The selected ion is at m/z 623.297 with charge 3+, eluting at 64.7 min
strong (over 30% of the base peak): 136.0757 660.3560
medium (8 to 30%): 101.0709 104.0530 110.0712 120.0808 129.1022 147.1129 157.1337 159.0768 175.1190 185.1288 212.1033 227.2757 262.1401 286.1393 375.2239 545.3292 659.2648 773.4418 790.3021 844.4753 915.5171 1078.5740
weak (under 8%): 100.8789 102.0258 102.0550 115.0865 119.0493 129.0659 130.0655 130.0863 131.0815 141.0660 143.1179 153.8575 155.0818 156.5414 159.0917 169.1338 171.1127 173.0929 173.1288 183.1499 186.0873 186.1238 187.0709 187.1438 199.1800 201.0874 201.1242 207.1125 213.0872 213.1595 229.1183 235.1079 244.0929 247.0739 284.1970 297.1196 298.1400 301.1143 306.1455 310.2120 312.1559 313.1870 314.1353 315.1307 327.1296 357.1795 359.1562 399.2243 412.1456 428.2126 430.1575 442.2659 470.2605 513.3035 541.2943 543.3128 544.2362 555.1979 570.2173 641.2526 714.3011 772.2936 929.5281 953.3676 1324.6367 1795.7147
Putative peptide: ASAEGQDMYAAIDGLIDK
Match confidence: 99%
Competing matches: none
Mods: none
Theoretical neutral mass: 1866.8669 Da
Intensity explained: 74%
Bond coverage: 13 of 17
Measured neutral mass: 1866.869 Da
Specificity: one end was not made by the enzyme
Order taken from the database: A1-S2, A3-E4, G5-Q6, G14-L15
Labelled peaks: immonium Q = 101.0709 | immonium E = 102.0550 | immonium M = 104.0530 | y1-18 = 129.1022 | y1-17 = 130.0863 | a2 = 131.0815 | immonium Y = 136.0757 | b2-18 = 141.0660 | int GL-28 = 143.1179 | y1 = 147.1129 | int AI-28 = 157.1337 | b2 = 159.0768 | int GL = 171.1127 | int AE-28 = 173.0929 | int AI = 185.1288 | int GQ = 186.0873 | int EG = 187.0709 | int AE = 201.0874 | int ID-28 = 201.1242 | int YA-28 = 207.1125 | b3-18 = 212.1033 | int ID = 229.1183 | int YA = 235.1079 | int QD = 244.0929 | int DM = 247.0739 | y2 = 262.1401 | int GLI = 284.1970 | int IDG = 286.1393 | int EGQ-18 = 297.1196 | int GQD = 301.1143 | int YAA = 306.1455 | int EGQ = 315.1307 | int AIDG = 357.1795 | b4 = 359.1562 | y3 = 375.2239 | int IDGL = 399.2243 | int EGQD = 430.1575 | b6 = 544.2362 | y5 = 545.3292 | b7-18 = 641.2526 | b7 = 659.2648 | y6 = 660.3560 | b8-18 = 772.2936 | y7 = 773.4418 | b8 = 790.3021 | y8 = 844.4753 | y9 = 915.5171 | b9 = 953.3676 | y10 = 1078.5740 | y12 = 1324.6367

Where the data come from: Peptides were generated by digestion with trypsin. Fragmentation mode: HCD.